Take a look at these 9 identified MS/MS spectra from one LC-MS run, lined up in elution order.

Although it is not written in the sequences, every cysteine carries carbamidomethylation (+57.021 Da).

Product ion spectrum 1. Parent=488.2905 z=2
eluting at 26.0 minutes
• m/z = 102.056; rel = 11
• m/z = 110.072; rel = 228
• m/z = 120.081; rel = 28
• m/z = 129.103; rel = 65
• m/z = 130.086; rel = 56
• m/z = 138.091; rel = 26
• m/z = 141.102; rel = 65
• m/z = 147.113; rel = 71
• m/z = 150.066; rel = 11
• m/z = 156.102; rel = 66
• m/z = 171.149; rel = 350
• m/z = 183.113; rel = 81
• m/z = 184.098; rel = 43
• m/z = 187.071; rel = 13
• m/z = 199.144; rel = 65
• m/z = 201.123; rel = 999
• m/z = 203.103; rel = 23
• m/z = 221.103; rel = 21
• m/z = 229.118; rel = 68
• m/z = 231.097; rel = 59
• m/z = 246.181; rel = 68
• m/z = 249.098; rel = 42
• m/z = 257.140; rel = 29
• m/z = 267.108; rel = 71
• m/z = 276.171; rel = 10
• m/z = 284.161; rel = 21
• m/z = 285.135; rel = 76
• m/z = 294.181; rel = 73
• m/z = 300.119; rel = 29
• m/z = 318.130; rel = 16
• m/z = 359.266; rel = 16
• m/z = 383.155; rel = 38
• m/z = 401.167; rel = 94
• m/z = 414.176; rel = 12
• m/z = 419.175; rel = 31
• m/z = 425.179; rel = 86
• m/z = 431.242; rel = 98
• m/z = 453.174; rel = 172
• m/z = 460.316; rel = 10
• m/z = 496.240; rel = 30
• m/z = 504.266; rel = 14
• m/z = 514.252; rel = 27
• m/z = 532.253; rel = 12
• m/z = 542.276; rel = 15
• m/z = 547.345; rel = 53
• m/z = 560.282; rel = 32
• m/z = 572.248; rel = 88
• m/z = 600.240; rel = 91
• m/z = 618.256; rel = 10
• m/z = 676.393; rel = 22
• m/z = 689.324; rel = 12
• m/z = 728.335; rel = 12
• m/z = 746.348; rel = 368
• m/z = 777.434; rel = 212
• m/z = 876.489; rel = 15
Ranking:
1. VVTESTIVK [99%]
From protein: Large ribosomal subunit protein bL25 (rplY, S6A8L3)
Annotation: {"a_2": 171.149, "y_7": 777.434, "y_1": 147.113, "y_2": 246.181, "y_1-H2O": 129.103, "b_2": 199.144, "y_1-NH3": 130.086, "y_5": 547.345, "internal TEST": 419.175, "internal TES-H2O": 300.119, "y_6": 676.393, "internal TES": 318.130, "y_3": 359.266, "imm. E": 102.056, "y_4": 460.316}
Likely interfering peptide: DLGEEHFK, 2+, precursor 487.73. Ions: b_2 229.118, y_2 294.181, y_3 431.242, y_4 560.282, y_5 689.324, y_6 746.348

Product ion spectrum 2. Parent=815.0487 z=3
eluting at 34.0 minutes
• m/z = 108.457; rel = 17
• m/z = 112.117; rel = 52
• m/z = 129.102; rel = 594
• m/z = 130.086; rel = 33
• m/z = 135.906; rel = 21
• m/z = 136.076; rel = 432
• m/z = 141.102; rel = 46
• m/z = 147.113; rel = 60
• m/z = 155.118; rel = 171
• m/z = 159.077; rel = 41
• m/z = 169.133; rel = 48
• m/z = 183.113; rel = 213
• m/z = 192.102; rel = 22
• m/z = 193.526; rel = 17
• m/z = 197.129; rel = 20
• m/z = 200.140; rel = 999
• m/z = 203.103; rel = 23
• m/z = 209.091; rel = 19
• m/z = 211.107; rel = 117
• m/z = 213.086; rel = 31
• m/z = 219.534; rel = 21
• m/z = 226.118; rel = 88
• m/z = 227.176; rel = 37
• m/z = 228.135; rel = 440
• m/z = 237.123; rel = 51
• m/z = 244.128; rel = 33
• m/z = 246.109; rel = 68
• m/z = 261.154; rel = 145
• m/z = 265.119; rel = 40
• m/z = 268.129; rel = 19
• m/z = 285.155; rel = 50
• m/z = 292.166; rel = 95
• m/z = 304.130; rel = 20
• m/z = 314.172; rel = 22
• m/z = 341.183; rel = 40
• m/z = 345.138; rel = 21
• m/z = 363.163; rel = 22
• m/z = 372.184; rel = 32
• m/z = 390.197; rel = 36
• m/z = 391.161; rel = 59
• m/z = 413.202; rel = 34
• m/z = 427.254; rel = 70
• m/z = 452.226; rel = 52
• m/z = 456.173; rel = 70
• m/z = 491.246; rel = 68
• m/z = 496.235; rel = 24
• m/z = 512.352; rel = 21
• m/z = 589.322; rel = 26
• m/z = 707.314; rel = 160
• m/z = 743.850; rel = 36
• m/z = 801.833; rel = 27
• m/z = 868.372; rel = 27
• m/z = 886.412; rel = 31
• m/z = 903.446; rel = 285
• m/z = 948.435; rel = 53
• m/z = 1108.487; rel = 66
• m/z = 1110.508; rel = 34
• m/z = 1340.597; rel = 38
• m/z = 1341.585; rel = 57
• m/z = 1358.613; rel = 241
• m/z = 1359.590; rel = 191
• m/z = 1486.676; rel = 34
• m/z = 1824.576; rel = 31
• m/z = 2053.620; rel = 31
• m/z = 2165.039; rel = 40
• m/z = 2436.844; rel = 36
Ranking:
1. NLGTYTGSYKPDNEPVSETENK [90%]
From protein: Efflux pump component MtrF (mtrF, S5ZWF5)
Annotation: {"a_2": 200.140, "y_1-H2O": 129.102, "b_2": 228.135, "imm. Y": 136.076, "y_8": 903.446, "y_12": 1358.613, "y_6": 707.314, "y_2": 261.154, "b_2-NH3": 211.107, "internal YK": 292.166, "internal PDNE": 456.173, "y_4": 491.246, "internal TGS": 246.109, "y_20++": 1108.487, "y_1": 147.113, "y_12-NH3": 1341.585, "y_8++": 452.226, "y_4-H2O++": 237.123, "b_3": 285.155, "internal PV-CO": 169.133, "internal GT": 159.077, "internal KPD": 341.183, "internal TY": 265.119, "y_12-H2O": 1340.597, "y_13++": 743.850, "y_3": 390.197, "y_13": 1486.676, "internal EPVS": 413.202, "y_2-NH3": 244.128, "y_1-NH3": 130.086, "y_3-H2O": 372.184, "internal PD": 213.086, "y_8-NH3": 886.412, "internal TEN": 345.138, "internal PV": 197.129, "b_3-NH3": 268.129}

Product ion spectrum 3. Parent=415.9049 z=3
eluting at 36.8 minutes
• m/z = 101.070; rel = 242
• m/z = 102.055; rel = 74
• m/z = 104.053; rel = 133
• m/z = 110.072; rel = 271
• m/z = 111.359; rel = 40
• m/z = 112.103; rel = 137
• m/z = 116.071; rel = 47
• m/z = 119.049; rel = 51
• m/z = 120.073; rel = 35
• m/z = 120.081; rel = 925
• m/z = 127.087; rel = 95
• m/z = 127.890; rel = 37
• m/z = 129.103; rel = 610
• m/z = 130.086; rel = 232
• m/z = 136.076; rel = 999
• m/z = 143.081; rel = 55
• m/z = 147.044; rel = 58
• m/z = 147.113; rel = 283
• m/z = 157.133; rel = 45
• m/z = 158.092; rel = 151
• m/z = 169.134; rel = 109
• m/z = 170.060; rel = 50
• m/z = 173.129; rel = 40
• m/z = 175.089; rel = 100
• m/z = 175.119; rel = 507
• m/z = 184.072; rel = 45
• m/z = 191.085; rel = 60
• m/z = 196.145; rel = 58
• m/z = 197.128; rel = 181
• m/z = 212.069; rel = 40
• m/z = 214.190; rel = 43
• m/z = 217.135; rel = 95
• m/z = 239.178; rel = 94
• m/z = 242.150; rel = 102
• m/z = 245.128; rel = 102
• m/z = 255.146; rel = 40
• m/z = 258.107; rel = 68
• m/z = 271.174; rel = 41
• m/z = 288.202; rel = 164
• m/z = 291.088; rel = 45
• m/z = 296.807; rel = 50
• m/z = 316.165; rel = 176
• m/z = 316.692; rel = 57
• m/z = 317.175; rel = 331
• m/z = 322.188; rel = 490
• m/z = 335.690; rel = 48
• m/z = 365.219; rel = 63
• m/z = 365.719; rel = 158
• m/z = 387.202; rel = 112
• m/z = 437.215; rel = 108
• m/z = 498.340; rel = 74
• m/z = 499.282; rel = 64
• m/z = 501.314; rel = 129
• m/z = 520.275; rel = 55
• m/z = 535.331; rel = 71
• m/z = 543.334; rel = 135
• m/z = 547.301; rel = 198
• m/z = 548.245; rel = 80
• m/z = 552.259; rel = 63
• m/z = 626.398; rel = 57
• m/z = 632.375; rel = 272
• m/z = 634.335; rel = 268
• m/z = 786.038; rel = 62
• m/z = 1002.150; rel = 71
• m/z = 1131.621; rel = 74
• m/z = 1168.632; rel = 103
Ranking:
1. KLQELSMQIR [99%]
From protein: Uncharacterized protein (TPE_0668, S6A840)
Annotation: {"y_1": 175.119, "y_5": 634.335, "imm. Q": 101.070, "y_4": 547.301, "y_2": 288.202, "y_1-NH3": 158.092, "imm. M": 104.053, "imm. E": 102.055, "b_4": 499.282, "a_2": 214.190, "y_2-NH3": 271.174}

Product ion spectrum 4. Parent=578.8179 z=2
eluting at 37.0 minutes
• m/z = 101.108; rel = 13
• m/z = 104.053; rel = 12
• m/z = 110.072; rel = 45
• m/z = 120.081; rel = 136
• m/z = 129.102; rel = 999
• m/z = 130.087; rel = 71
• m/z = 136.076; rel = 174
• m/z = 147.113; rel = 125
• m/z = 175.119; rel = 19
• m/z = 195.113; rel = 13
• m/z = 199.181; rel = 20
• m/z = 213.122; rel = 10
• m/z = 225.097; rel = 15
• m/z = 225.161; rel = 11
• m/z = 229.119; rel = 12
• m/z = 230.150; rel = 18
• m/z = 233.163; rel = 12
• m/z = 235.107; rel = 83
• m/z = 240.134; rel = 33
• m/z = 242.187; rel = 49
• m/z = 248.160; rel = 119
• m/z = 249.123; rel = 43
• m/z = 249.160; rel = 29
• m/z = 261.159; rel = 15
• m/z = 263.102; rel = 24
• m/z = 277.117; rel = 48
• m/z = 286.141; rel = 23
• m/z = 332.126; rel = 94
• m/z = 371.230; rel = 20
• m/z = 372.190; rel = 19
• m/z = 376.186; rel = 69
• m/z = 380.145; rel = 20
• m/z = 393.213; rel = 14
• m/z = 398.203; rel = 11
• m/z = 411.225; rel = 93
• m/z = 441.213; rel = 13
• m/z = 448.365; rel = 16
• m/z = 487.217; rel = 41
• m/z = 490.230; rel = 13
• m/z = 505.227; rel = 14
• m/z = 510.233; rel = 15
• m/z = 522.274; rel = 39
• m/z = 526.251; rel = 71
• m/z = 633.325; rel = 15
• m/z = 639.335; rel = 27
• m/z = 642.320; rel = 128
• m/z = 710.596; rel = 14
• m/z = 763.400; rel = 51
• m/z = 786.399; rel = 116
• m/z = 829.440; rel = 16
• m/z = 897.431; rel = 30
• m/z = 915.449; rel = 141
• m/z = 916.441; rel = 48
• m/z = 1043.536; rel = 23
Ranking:
1. LKEFLDYTK [99%]
From protein: TldD/PmbA (TPE_2188, S5ZPV5)
Annotation: {"y_1-H2O": 129.102, "imm. Y": 136.076, "y_7": 915.449, "imm. F": 120.081, "y_1": 147.113, "y_2": 248.160, "y_6": 786.399, "y_3": 411.225, "y_1-NH3": 130.087, "y_4": 526.251, "internal FLD": 376.186, "b_2": 242.187, "y_8++": 522.274, "y_7-H2O": 897.431, "y_5": 639.335, "y_8": 1043.536, "b_3": 371.230, "internal DYT": 380.145, "y_2-H2O": 230.150, "internal EFLD": 505.227, "y_3-H2O": 393.213, "imm. K": 101.108, "b_2-NH3": 225.161}

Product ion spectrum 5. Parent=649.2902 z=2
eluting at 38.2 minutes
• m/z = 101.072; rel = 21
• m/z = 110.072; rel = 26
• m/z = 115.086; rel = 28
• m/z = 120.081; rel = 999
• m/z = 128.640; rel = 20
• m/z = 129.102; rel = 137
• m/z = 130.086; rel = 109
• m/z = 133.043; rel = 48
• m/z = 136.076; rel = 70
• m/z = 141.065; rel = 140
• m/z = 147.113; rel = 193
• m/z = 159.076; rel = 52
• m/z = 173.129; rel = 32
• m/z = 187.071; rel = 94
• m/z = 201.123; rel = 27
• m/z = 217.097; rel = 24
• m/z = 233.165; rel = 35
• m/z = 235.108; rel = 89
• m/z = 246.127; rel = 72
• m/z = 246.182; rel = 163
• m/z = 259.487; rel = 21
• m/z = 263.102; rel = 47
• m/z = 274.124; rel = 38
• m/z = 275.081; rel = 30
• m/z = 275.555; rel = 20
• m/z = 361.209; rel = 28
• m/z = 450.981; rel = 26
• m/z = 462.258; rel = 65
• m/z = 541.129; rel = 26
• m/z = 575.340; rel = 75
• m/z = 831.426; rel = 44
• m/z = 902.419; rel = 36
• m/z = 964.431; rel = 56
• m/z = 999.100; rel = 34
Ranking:
1. ADFDNCITDVK [99%]
From protein: Elongation factor G (TPE_1984, S6A120)
Annotation: {"imm. F": 120.081, "y_1": 147.113, "y_2": 246.182, "y_1-H2O": 129.102, "y_1-NH3": 130.086, "b_2": 187.071, "internal DF-CO": 235.108, "y_5": 575.340, "internal CI-CO": 246.127, "y_4": 462.258, "a_2": 159.076, "imm. C(cam)": 133.043, "internal DF": 263.102, "internal CI": 274.124, "internal NC": 275.081, "y_3": 361.209}

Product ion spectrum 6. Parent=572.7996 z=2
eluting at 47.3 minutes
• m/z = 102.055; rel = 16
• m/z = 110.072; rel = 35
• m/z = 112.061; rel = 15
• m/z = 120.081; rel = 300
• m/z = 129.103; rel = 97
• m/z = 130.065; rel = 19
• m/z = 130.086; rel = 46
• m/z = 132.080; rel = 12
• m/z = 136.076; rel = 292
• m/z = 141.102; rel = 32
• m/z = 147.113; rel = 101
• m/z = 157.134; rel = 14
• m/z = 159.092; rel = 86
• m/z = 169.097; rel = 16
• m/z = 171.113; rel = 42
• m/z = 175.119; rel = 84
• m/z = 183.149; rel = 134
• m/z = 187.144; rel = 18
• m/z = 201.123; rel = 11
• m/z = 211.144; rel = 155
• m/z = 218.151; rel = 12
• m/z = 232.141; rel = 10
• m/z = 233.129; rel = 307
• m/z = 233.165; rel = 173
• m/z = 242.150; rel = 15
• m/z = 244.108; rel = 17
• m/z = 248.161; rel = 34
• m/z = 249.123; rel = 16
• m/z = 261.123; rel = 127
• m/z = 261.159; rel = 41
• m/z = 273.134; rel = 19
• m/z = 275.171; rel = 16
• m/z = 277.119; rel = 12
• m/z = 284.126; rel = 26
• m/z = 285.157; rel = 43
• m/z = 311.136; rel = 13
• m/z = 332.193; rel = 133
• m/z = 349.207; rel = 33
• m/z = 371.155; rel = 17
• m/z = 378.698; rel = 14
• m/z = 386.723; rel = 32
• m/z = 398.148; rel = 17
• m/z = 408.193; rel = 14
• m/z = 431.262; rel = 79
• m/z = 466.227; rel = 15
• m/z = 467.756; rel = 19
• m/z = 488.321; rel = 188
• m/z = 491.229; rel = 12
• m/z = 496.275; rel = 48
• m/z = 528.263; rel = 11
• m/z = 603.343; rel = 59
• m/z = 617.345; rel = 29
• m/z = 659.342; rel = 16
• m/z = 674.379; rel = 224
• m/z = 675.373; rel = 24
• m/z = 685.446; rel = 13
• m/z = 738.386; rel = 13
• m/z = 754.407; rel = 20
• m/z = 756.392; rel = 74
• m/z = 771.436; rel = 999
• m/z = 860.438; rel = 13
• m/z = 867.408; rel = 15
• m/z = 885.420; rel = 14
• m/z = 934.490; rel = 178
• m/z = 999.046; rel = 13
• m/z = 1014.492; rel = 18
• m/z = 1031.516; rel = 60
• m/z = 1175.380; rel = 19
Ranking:
1. IGNWGWVGGAK [90%]
From protein: Metallo-beta-lactamase (TPE_1223, S5ZZK3)
Annotation: {"y_4": 332.193, "y_1": 147.113, "y_1-H2O": 129.103, "imm. W": 159.092, "y_5": 431.262, "y_10": 1031.516, "y_1-NH3": 130.086, "b_3": 285.157, "b_2": 171.113, "y_6": 617.345, "y_10-NH3": 1014.492, "y_3": 275.171, "y_8": 860.438, "y_2": 218.151, "b_5": 528.263, "y_2-NH3": 201.123}
Likely interfering peptide: IFEPYFTTK, 2+, precursor 573.30. Ions: y_2 248.161, b_2 261.159, y_3 349.207, y_4 496.275, y_5 659.342, y_6 756.392

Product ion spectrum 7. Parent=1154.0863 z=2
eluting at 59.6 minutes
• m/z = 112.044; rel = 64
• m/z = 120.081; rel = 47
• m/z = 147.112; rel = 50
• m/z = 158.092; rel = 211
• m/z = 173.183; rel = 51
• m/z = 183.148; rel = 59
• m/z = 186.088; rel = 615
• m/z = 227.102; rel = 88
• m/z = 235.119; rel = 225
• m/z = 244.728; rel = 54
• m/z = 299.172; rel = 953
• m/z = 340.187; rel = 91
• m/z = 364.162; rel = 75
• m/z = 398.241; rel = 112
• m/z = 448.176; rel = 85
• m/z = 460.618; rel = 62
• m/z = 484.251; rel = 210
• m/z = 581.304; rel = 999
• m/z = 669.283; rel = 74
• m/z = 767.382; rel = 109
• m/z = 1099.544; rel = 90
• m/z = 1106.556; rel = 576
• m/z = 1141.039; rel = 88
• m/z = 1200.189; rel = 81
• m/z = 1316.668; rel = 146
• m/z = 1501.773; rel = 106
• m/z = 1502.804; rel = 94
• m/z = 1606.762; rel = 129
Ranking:
1. NAIVFTCANPIPEIWPHEAK [90%]
From protein: Malate dehydrogenase (TPE_1890, S6A8T0)
Annotation: {"y_5": 581.304, "b_3": 299.172, "b_2": 186.088, "y_9": 1106.556, "internal PH": 235.119, "a_2": 158.092, "y_4": 484.251, "b_4": 398.241, "y_6": 767.382, "y_13": 1501.773, "internal IPE": 340.187, "internal PE": 227.102, "internal PHE": 364.162, "y_1": 147.112, "imm. F": 120.081}

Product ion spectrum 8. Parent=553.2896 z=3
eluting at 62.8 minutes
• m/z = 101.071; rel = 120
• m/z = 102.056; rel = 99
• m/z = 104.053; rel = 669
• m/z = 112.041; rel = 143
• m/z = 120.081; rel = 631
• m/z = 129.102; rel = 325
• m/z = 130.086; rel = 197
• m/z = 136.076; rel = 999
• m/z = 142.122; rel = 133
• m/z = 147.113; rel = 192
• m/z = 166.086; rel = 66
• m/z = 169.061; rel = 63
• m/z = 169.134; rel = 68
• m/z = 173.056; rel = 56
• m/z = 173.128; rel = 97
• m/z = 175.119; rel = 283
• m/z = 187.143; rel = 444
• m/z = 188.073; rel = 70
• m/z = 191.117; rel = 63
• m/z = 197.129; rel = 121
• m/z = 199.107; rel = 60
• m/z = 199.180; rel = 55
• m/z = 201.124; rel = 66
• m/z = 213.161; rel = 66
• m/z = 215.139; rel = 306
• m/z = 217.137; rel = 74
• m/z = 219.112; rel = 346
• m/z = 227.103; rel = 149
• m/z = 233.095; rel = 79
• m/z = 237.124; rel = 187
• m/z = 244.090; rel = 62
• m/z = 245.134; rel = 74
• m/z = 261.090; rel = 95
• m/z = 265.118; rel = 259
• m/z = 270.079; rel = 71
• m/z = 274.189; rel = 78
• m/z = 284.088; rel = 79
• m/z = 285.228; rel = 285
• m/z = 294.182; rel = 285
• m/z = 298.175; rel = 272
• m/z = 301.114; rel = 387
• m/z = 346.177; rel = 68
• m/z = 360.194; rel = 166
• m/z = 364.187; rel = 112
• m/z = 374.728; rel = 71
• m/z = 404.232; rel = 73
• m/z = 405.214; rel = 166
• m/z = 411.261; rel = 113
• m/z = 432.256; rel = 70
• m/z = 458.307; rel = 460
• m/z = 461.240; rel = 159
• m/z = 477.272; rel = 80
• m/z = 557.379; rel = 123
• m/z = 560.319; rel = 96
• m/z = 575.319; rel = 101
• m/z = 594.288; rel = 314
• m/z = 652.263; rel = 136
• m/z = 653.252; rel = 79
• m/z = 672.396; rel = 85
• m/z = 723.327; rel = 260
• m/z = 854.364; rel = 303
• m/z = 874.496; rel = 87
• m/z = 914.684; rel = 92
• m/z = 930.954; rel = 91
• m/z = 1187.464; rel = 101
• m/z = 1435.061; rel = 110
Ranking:
1. ITLTYVIMEGDQFK [90%]
From protein: Outer membrane protein assembly factor BamA (TPE_0344, S5ZS06)
Annotation: {"imm. Y": 136.076, "imm. M": 104.053, "imm. F": 120.081, "a_2": 187.143, "internal GDQ": 301.114, "y_1-H2O": 129.102, "y_5": 594.288, "b_2": 215.139, "y_7": 854.364, "y_2": 294.182, "y_6": 723.327, "internal TY": 265.118, "y_1-NH3": 130.086, "y_1": 147.113, "internal TY-CO": 237.124, "y_3-NH3": 405.214, "b_2-H2O": 197.129, "imm. Q": 101.071, "b_4-H2O": 411.261, "internal TYV": 364.187, "imm. E": 102.056, "internal ME": 261.090, "internal LTYV": 477.272, "internal ME-CO": 233.095, "internal IM": 245.134, "internal IM-CO": 217.137, "y_3-H2O": 404.232, "internal TYV-H2O": 346.177, "internal VI": 213.161, "internal GD": 173.056}

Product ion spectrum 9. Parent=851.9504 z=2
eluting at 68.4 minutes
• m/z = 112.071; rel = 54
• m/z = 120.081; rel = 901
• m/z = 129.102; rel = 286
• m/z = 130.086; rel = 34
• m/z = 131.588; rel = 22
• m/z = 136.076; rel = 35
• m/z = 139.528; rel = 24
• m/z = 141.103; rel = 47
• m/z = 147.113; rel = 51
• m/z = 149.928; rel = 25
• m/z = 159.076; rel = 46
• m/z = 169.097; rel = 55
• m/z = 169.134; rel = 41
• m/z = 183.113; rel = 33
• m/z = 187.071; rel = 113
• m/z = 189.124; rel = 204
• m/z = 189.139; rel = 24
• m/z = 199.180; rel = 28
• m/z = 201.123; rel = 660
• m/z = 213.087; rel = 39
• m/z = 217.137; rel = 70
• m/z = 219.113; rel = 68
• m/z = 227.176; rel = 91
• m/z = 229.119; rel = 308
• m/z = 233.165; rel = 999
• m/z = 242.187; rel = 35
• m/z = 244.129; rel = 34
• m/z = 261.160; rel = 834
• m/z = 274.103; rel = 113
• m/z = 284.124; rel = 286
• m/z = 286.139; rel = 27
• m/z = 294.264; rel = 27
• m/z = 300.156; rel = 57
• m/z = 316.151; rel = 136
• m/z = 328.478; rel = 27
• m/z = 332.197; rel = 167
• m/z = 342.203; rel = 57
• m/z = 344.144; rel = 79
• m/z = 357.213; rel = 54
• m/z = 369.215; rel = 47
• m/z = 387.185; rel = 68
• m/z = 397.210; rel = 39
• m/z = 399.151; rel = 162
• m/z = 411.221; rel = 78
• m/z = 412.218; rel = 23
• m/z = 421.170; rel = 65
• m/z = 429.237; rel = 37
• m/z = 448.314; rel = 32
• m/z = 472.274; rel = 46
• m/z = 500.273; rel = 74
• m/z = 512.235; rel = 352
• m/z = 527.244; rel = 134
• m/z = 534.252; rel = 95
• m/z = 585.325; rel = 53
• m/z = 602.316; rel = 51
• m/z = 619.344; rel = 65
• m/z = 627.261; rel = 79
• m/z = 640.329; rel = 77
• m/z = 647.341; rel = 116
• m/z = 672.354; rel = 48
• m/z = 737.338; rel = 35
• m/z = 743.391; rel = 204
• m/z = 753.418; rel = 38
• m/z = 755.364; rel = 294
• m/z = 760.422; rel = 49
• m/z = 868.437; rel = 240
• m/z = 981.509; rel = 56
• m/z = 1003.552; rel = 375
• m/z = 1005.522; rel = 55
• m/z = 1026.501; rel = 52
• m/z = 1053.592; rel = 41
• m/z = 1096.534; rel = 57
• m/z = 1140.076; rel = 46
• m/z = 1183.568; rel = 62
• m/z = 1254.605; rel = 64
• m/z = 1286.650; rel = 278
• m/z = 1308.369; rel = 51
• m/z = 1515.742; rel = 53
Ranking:
1. LFASDLLKDPADIDIG [99%]
From protein: Uncharacterized protein (TPE_2503, S5ZX02)
Annotation: {"a_2": 233.165, "imm. F": 120.081, "b_2": 261.160, "internal DL-CO": 201.123, "b_9": 1003.552, "internal PADID": 512.235, "internal DL": 229.119, "internal DPA": 284.124, "y_2": 189.124, "b_3": 332.197, "internal DPAD": 399.151, "internal SDL": 316.151, "b_6": 647.341, "internal ASD": 274.103, "internal AD": 187.071, "b_5": 534.252, "internal LL": 227.176, "internal DID": 344.144, "internal ASDL": 387.185, "internal FA": 219.113, "a_6": 619.344, "internal FASD": 421.170, "internal ADI": 300.156, "internal DLL": 342.203, "internal PA": 169.097, "internal LKD": 357.213, "y_11++": 585.325, "b_7": 760.422, "internal PA-CO": 141.103, "internal AS": 159.076, "internal DP": 213.087, "internal PADI": 397.210, "internal SDLL": 429.237, "internal LK": 242.187, "internal KD": 244.129, "internal LL-CO": 199.180, "y_3-H2O": 286.139, "internal KDPA": 412.218}

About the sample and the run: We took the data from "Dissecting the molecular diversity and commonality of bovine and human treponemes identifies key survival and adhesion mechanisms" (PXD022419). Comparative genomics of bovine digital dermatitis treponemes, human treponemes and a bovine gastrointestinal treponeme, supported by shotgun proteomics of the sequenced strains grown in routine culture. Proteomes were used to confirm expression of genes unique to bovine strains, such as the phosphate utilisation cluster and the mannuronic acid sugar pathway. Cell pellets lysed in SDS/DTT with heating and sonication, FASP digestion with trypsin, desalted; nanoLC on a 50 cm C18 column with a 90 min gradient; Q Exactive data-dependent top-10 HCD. Experimental condition: organism: Treponema pedis; material: cell pellet. Protease for the digest: trypsin. The peptides were measured on Q Exactive.